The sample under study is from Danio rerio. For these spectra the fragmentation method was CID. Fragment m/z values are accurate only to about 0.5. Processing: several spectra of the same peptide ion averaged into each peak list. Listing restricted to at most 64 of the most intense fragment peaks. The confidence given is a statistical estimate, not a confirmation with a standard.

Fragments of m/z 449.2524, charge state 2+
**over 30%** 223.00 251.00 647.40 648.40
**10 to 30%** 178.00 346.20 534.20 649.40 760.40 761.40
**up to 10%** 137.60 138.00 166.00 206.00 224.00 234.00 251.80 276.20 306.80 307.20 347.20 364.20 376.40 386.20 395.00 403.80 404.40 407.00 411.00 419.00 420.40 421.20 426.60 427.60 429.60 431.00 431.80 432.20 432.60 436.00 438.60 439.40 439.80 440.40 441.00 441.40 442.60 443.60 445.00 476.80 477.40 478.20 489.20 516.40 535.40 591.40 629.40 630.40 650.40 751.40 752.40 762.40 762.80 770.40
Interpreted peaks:
y2	307.20
y3	421.20
y4	534.20
y5	647.40
y6	760.40
b2	251.00
b3	364.20
b4	477.40
b5	591.40
b6	751.40
b3-H2O	346.20
a2	223.00
y5 isotope	648.40
b6 isotope	752.40
y6 isotope	761.40
Top hit: HILLNC[Carbamidomethyl]K [0.99]
Modified residues: carbamidomethylation on C6 | Formula: C39H68N12O10S | Bond coverage: 6 of 6